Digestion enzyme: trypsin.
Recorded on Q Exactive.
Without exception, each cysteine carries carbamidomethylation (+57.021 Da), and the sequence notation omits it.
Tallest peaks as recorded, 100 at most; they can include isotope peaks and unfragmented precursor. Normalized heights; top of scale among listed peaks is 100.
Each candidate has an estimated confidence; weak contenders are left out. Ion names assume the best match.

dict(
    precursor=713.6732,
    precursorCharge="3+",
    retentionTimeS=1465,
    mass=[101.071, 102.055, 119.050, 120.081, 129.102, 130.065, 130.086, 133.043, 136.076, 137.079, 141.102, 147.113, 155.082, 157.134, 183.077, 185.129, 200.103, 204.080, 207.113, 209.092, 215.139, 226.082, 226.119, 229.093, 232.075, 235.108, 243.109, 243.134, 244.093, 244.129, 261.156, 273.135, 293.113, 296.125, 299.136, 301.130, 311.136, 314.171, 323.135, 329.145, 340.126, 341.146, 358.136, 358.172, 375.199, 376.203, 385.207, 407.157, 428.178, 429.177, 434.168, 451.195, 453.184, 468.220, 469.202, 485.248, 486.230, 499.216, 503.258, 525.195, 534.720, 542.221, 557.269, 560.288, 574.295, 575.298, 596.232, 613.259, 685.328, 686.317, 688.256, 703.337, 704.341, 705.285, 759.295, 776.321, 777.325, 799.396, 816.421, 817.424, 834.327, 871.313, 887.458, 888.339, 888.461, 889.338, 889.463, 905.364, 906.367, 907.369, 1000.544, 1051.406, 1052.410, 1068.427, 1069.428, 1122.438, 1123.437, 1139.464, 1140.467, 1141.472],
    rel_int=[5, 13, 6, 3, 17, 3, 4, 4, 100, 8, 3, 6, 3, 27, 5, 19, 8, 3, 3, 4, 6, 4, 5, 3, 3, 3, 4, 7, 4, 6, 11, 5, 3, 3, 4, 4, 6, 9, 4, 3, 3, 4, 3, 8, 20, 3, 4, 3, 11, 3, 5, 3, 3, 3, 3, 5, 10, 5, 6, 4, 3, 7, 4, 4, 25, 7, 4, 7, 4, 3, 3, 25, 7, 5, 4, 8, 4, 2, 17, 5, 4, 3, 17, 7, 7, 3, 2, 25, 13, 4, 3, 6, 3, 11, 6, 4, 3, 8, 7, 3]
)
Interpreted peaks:
| m/z | ion |
|---|---|
| 147.11 | y_1 +K |
| 261.16 | y_2 +N |
| 375.20 | y_3 +N |
| 503.26 | y_4 +Q |
| 574.30 | y_5 +A |
| 703.34 | y_6 +E |
| 816.42 | y_7 +I |
| 887.46 | y_8 +A |
| 1000.54 | y_9 +I |
| 499.22 | b_5 |
| 613.26 | b_6 +N |
| 776.32 | b_7 +Y |
| 905.36 | b_8 +E |
| 1068.43 | b_9 +Y |
| 1139.46 | b_10 +A |
| 129.10 | y_1-H2O |
| 130.09 | y_1-NH3 |
| 244.13 | y_2-NH3 |
| 358.17 | y_3-NH3 |
| 485.25 | y_4-H2O |
| 486.23 | y_4-NH3 |
| 557.27 | y_5-NH3 |
| 685.33 | y_6-H2O |
| 686.32 | y_6-NH3 |
| 799.40 | y_7-NH3 |
| 596.23 | b_6-NH3 |
| 759.30 | b_7-NH3 |
| 888.34 | b_8-NH3 |
| 1051.41 | b_9-NH3 |
| 1122.44 | b_10-NH3 |
| 141.10 | a_2 |
| 157.13 | AI-CO internal |
| 185.13 | AI internal |
| 200.10 | AQ internal |
| 207.11 | YA-CO internal |
| 215.14 | IE-CO internal |
| 226.08 | NE-H2O internal |
| 229.09 | NN internal |
| 235.11 | YA internal |
| 243.11 | QN internal |
| 243.13 | IE internal |
| 244.09 | NE internal |
| 293.11 | YE internal |
| 299.14 | PSN internal |
| 311.14 | EAQ-H2O internal |
| 314.17 | AIE internal |
| 329.15 | EAQ internal |
| 340.13 | NEN-H2O internal |
| 358.14 | NEN internal |
| 385.21 | AIEA internal |
| 407.16 | ENY internal |
| 428.18 | PSNE internal |
| 542.22 | PSNEN internal |
| 705.29 | PSNENY internal |
| 101.07 | immonium Q |
| 102.06 | immonium E |
| 136.08 | immonium Y |
| 137.08 | immonium Y isotope |
| 376.20 | y_3 isotope |
| 429.18 | PSNE internal isotope |
| 575.30 | y_5 isotope |
| 704.34 | y_6 isotope |
| 777.33 | b_7 isotope |
| 817.42 | y_7 isotope |
| 888.46 | y_8 isotope |
| 889.34 | b_8-NH3 isotope |
| 889.46 | y_8 2nd isotope |
| 906.37 | b_8 isotope |
| 907.37 | b_8 2nd isotope |
| 1052.41 | b_9-NH3 isotope |
| 1069.43 | b_9 isotope |
| 1123.44 | b_10-NH3 isotope |
| 1140.47 | b_10 isotope |
| 1141.47 | b_10 2nd isotope |
Candidate: APSNENYEYAIAIEAQNNK
ID confidence: confident, 99%
Monoisotopic mass: 2137.9916 Da
Mass error: +2.9 ppm
Matched intensity: 87%
Cleavages seen: 14 of 18
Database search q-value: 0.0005
Observed mass: 2137.998 Da
Stretches of unproven order: A1-E5